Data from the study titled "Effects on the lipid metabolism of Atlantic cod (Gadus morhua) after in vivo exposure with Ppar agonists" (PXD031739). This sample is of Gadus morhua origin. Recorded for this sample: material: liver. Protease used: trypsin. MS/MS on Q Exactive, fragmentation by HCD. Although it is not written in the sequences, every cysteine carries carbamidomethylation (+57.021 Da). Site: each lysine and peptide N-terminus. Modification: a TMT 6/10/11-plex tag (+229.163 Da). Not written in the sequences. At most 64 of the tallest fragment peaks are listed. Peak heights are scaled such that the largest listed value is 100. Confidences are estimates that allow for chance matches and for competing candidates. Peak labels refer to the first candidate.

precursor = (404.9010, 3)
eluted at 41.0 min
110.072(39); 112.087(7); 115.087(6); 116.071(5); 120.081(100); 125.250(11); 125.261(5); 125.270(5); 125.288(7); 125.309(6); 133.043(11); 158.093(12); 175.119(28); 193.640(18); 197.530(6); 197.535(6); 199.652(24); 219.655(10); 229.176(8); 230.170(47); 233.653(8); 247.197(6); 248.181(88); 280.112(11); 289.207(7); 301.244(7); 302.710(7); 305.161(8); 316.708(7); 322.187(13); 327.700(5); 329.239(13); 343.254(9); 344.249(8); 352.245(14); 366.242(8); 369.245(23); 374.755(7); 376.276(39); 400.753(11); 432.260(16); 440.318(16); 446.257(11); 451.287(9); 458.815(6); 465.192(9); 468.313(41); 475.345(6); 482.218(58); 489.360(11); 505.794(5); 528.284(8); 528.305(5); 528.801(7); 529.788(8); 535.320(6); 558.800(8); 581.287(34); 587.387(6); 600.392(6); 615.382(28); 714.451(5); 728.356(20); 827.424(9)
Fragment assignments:
120.081 → immonium F
482.218 → y(3)
230.170 → whole tag
468.313 → b(2)-NH3
581.287 → y(4)
175.119 → y(1)
615.382 → b(3)-NH3
728.356 → y(5)
193.640 → b(1)²⁺
322.187 → y(2)
158.093 → y(1)-NH3
446.257 → b(5)²⁺
133.043 → immonium C(cam)
465.192 → y(3)-NH3
827.424 → y(6)
305.161 → y(2)-NH3
366.242 → b(4)²⁺
112.087 → immonium R-NH3
316.708 → b(3)²⁺
714.451 → b(4)-NH3
Sequence: RVFVCFR
How sure: near certain
Modified residues: only the fixed ones; Chemical formula: C53[13C]4H90N15[15N]O11S; Precursor error: +0.9 ppm; Matched intensity: 48%; Cleavages seen: 6 of 6; Precursor neutral mass: 1211.681 Da; Residues the ladder does not order: none